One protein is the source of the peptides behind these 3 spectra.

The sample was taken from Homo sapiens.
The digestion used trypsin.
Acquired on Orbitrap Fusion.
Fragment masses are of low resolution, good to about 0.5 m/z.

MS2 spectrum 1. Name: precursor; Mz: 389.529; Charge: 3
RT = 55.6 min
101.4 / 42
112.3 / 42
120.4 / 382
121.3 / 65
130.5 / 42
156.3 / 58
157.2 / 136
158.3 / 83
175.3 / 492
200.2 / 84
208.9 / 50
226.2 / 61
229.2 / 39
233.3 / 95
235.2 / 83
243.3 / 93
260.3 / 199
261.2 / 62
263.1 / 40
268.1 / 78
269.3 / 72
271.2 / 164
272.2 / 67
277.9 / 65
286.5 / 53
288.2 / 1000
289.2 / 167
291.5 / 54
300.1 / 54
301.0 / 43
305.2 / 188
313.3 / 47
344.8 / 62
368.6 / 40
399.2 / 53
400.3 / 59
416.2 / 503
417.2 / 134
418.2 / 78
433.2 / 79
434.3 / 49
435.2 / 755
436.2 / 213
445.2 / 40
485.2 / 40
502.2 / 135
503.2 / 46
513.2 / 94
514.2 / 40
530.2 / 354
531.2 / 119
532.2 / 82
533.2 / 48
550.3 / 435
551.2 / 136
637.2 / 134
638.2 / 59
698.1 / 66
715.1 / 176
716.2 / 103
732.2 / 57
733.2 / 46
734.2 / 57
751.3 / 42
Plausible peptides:
  RMQNSDFLR (high, 99%)
Ion assignments: [(271.2, "y2-NH3 or b2-NH3"), (288.2, "y2"), (416.2, "b3"), (435.2, "y3"), (436.2, "y3 iso1"), (513.2, "b4-NH3"), (514.2, "b4-NH3 iso1"), (530.2, "b4"), (531.2, "b4 iso1"), (550.3, "y4"), (551.2, "y4 iso1"), (637.2, "y5"), (638.2, "y5 iso1"), (732.2, "b6")]

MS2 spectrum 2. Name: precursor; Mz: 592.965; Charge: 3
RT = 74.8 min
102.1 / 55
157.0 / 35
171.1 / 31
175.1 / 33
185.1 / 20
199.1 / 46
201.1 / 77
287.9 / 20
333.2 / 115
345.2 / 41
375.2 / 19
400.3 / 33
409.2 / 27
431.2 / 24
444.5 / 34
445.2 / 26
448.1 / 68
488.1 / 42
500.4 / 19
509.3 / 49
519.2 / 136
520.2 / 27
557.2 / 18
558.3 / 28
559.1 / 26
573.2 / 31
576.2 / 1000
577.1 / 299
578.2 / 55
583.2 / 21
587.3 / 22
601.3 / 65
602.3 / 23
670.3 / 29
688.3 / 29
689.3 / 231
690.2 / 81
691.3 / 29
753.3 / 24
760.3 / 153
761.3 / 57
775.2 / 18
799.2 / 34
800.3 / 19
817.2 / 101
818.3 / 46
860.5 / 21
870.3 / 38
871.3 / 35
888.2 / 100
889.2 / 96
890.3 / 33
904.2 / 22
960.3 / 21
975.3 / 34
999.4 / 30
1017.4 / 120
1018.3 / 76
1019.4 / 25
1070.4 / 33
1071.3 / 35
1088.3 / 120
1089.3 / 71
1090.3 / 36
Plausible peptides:
  LLGM[Oxidation]GLSEAEAIGADSAR (high, 99%)
Ion assignments: [(157.0, "y1-H2O"), (175.1, "y1"), (199.1, "a2"), (333.2, "y3"), (431.2, "b4"), (448.1, "y4"), (488.1, "b5"), (519.2, "y5"), (520.2, "y5 iso1"), (573.2, "a6"), (576.2, "y6"), (577.1, "y6 iso1"), (583.2, "b6-H2O"), (601.3, "b6"), (602.3, "b6 iso1"), (670.3, "b7-H2O"), (688.3, "b7"), (689.3, "y7"), (690.2, "y7 iso1"), (760.3, "y8"), (761.3, "y8 iso1"), (817.2, "b8"), (818.3, "b8 iso1"), (888.2, "b9"), (960.3, "y10"), (999.4, "b10-H2O"), (1017.4, "b10"), (1018.3, "b10 iso1"), (1070.4, "b11-H2O"), (1088.3, "b11")]

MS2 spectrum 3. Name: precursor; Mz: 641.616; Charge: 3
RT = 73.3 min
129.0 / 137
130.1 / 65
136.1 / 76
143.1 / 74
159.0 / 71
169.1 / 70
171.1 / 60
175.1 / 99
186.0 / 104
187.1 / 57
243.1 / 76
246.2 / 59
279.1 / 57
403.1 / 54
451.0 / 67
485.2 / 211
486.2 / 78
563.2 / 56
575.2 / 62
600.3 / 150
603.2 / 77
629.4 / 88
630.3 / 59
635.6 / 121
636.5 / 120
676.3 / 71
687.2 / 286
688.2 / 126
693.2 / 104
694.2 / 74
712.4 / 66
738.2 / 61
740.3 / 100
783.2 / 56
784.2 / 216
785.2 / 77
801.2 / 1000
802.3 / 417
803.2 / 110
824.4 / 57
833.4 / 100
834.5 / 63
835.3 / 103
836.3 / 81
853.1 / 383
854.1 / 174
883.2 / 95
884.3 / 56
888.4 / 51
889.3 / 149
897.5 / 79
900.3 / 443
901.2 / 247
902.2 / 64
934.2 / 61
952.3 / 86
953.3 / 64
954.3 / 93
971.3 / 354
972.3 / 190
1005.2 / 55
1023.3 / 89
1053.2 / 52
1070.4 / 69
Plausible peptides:
  GQGC[Carbamidomethyl]TAYDVAVNSDFYR (high, 99%)
Ion assignments: [(136.1, "imm. Y"), (175.1, "y1"), (186.0, "b2"), (403.1, "b4"), (485.2, "y3"), (575.2, "b6"), (600.3, "y4"), (635.6, "p-H2O^3"), (687.2, "y5"), (688.2, "y5 iso1"), (738.2, "b7"), (783.2, "y6-H2O"), (784.2, "y6-NH3 or b15-H2O^2"), (801.2, "y6"), (802.3, "y6 iso1"), (835.3, "b8-H2O"), (853.1, "b8"), (854.1, "b8 iso1"), (883.2, "y7-NH3"), (884.3, "y7-NH3 iso1"), (900.3, "y7"), (901.2, "y7 iso1"), (934.2, "b9-H2O"), (952.3, "b9"), (954.3, "y8-NH3"), (971.3, "y8"), (972.3, "y8 iso1"), (1023.3, "b10"), (1070.4, "y9")]

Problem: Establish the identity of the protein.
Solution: PIH1 domain-containing protein 1 (PIH1D1, Q9NWS0).

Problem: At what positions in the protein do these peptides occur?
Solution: LLGMGLSEAEAIGADSAR (6-23), GQGCTAYDVAVNSDFYR (114-130), RMQNSDFLR (131-139).

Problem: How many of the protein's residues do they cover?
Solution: They cover 44 of 290 residues (15%).